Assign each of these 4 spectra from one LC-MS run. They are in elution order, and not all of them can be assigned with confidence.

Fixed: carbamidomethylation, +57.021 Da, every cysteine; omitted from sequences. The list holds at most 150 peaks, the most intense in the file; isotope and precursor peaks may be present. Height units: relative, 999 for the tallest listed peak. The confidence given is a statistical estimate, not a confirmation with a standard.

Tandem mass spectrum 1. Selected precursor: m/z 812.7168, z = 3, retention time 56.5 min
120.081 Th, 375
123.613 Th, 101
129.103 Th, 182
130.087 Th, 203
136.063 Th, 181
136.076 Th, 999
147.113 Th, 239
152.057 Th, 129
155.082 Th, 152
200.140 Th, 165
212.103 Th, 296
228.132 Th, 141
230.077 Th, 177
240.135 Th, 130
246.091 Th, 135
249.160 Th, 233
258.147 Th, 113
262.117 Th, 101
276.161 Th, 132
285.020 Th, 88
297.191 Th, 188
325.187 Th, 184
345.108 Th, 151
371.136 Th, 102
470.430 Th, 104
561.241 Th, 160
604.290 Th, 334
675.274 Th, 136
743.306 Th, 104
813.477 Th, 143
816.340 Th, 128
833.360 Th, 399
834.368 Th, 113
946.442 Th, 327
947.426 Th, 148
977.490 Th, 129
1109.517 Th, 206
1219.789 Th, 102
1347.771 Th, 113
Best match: LDSNMNIQSPGGLYLNDNDVEK
Assignment confidence: fairly high
Annotated peaks:
* 129.10 = y1-H2O
* 130.09 = y1-NH3
* 136.08 = Imm-Y
* 147.11 = y1
* 155.08 = int. PG
* 200.14 = int. NI-CO
* 212.10 = int. PGG
* 228.13 = int. NI
* 230.08 = int. ND
* 246.09 = int. NM
* 258.15 = y2-H2O
* 276.16 = y2
* 325.19 = int. PGGL
* 561.24 = b5
* 604.29 = y5
* 675.27 = b6
* 816.34 = y7-NH3
* 833.36 = y7
* 834.37 = y7 13C
* 946.44 = y8
* 1109.52 = y9

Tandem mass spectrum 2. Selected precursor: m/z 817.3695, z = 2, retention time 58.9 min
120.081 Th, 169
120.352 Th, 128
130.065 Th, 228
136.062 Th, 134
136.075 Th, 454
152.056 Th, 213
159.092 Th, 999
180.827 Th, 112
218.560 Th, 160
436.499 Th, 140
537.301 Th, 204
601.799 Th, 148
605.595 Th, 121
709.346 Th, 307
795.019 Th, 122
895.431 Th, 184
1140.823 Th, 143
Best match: NSWSTYWGDGGYIK
Assignment confidence: low
Annotated peaks:
* 136.08 = Imm-Y
* 159.09 = Imm-W
* 537.30 = y5
* 709.35 = y7
* 895.43 = y8

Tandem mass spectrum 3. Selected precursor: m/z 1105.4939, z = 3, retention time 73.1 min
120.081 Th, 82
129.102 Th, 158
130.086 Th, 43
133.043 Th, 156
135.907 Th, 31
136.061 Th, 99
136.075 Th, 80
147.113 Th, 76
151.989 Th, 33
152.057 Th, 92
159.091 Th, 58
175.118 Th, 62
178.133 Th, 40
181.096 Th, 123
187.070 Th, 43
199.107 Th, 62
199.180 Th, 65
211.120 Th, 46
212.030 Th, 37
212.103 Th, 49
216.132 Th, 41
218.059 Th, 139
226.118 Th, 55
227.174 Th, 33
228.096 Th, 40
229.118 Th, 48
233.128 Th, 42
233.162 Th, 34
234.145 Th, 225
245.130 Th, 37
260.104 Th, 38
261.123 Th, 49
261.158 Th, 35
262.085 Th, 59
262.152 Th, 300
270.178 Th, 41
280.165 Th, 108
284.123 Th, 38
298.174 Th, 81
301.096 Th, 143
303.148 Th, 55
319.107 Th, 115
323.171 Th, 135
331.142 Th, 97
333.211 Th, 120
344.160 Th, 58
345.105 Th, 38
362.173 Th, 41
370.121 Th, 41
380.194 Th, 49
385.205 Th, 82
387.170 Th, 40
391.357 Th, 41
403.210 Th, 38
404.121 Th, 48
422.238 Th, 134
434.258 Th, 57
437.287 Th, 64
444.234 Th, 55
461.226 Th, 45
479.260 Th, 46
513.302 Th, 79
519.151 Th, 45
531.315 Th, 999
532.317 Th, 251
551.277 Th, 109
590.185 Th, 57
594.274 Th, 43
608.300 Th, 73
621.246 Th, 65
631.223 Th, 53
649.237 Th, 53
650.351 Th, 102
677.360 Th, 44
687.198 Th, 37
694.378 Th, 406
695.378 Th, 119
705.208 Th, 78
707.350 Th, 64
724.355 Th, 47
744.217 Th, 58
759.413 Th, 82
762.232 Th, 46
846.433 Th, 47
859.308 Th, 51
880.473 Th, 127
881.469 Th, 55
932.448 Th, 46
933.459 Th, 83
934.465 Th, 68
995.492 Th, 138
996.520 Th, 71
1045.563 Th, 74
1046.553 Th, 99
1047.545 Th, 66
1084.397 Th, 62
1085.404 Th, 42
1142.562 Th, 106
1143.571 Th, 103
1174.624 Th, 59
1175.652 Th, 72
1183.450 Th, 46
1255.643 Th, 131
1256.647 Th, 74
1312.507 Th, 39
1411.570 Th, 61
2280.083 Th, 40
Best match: DGEGCADGPPQVEVCGTCGILFDSVYPTVSK
Assignment confidence: high
Annotated peaks:
* 120.08 = Imm-F
* 129.10 = y1-H2O
* 130.09 = y1-NH3
* 133.04 = Imm-C(cam)
* 136.08 = Imm-Y
* 147.11 = y1
* 216.13 = y2-H2O
* 234.15 = y2
* 280.17 = int. PTV-H2O
* 298.17 = int. PTV
* 301.10 = int. CGT-H2O
* 319.11 = int. CGT
* 323.17 = int. PPQ
* 331.14 = int. CGI
* 333.21 = y3
* 380.19 = int. GPPQ
* 385.21 = int. PTVS
* 404.12 = int. GEGC
* 422.24 = int. PPQV
* 434.26 = y4
* 513.30 = y5-H2O
* 519.15 = b5
* 531.32 = y5
* 532.32 = y5 13C
* 551.28 = int. PPQVE
* 590.19 = b6
* 650.35 = int. PPQVEV
* 677.36 = y6-NH3
* 687.20 = b7-H2O
* 694.38 = y6
* 695.38 = y6 13C
* 705.21 = b7
* 744.22 = b8-H2O
* 762.23 = b8
* 880.47 = y8
* 881.47 = y8 13C
* 995.49 = y9
* 1084.40 = b11
* 1085.40 = b11 13C
* 1142.56 = y10
* 1143.57 = y10 13C
* 1183.45 = b12
* 1255.64 = y11
* 1256.65 = y11 13C
* 1312.51 = b13
* 1411.57 = b14

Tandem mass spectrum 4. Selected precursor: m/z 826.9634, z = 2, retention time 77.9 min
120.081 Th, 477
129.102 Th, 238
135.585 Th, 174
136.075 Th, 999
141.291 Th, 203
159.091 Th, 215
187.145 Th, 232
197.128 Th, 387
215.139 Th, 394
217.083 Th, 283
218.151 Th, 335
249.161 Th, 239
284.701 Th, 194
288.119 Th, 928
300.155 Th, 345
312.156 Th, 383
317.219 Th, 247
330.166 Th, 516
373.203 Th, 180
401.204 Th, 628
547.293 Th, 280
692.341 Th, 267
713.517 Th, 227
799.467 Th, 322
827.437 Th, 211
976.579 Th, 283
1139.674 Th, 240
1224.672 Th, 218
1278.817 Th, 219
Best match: LTDALYLFANTLVAK
Assignment confidence: fairly high
Annotated peaks:
* 120.08 = Imm-F
* 129.10 = y1-H2O
* 136.08 = Imm-Y
* 187.15 = a2
* 197.13 = b2-H2O
* 215.14 = b2
* 217.08 = int. TD
* 218.15 = y2
* 288.12 = int. TDA
* 300.16 = int. DAL
* 312.16 = b3-H2O
* 317.22 = y3
* 330.17 = b3
* 401.20 = b4
* 976.58 = y9

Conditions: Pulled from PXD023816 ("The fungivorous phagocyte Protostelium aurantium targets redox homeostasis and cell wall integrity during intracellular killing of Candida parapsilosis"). Organisms in this study: Lodderomyces parapsilosis and Planoprotostelium fungivorum. The study examines how the fungivorous amoeba Protostelium aurantium kills the pathogenic yeast Candida parapsilosis. Intracellular vesicles (cytoplasmic granules) of amoebae fed on C. parapsilosis were isolated, acid-extracted and analysed by proteomics to identify fungolytic vesicular proteins. Amoebae sonicated; granule-enriched pellet extracted with 2% acetic acid, concentrated (10 kDa filter), reduced, alkylated, precipitated, trypsin/LysC digested; nano-LC (Acclaim PepMap C18, 50 cm) on Q Exactive HF, positive mode, data-dependent Top15 HCD. Sample details: material: amoeba trophozoite cytoplasmic granules; medium: 2 mM phosphate buffer with Candida parapsilosis as food; extract: 2% acetic acid extract of membrane pellet, 10 kDa concentrated. Digested with trypsin. Data were collected on Q Exactive HF.